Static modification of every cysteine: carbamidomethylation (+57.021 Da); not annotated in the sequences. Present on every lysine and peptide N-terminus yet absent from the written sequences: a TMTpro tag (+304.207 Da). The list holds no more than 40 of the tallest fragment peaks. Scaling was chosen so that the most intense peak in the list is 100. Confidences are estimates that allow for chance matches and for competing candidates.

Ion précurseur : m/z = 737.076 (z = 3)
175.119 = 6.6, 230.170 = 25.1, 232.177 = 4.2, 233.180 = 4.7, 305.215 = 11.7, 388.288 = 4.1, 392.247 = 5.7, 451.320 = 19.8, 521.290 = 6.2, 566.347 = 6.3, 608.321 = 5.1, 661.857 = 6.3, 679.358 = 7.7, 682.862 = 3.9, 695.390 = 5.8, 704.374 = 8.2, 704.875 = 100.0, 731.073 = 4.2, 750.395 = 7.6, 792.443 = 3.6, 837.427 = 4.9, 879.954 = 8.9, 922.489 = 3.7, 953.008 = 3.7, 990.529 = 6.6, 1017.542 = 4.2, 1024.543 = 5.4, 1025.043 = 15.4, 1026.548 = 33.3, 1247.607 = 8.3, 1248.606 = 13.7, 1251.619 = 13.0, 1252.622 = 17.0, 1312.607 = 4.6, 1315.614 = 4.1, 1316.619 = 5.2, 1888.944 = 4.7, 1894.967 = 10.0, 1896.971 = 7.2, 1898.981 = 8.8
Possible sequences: {"SESAASSTGKEDK": 0.99}
Chemical formula: C74[13C]21H160N18[15N]6O34
Monoisotopic mass: 2208.2055 Da
Share of listed intensity explained: 23%
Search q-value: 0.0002
From protein: Telomeric repeat-binding factor 2 (TERF2, Q15554)
Species: Homo sapiens
Measured neutral mass: 2208.206 Da
Matched peaks:
175.119 = 6.6 ?, 230.170 = 25.1 ?, 232.177 = 4.2 ?, 233.180 = 4.7 ?, 305.215 = 11.7 intact tag, 388.288 = 4.1 ?, 392.247 = 5.7 b(1), 451.320 = 19.8 y(1), 521.290 = 6.2 b(2), 566.347 = 6.3 y(2), 608.321 = 5.1 b(3), 661.857 = 6.3 ?, 679.358 = 7.7 b(4), 682.862 = 3.9 ?, 695.390 = 5.8 y(3), 704.374 = 8.2 ?, 704.875 = 100.0 ?, 731.073 = 4.2 precursor-H2O^3+, 750.395 = 7.6 b(5), 792.443 = 3.6 y(10)-H2O^2+, 837.427 = 4.9 b(6), 879.954 = 8.9 b(12)^2+, 922.489 = 3.7 ?, 953.008 = 3.7 ?, 990.529 = 6.6 ?, 1017.542 = 4.2 ?, 1024.543 = 5.4 ?, 1025.043 = 15.4 ?, 1026.548 = 33.3 ?, 1247.607 = 8.3 ?, 1248.606 = 13.7 ?, 1251.619 = 13.0 ?, 1252.622 = 17.0 ?, 1312.607 = 4.6 ?, 1315.614 = 4.1 ?, 1316.619 = 5.2 ?, 1888.944 = 4.7 ?, 1894.967 = 10.0 ?, 1896.971 = 7.2 ?, 1898.981 = 8.8 ?

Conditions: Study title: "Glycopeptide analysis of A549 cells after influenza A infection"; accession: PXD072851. Digestion was done with trypsin. Precursor fragmentation: HCD.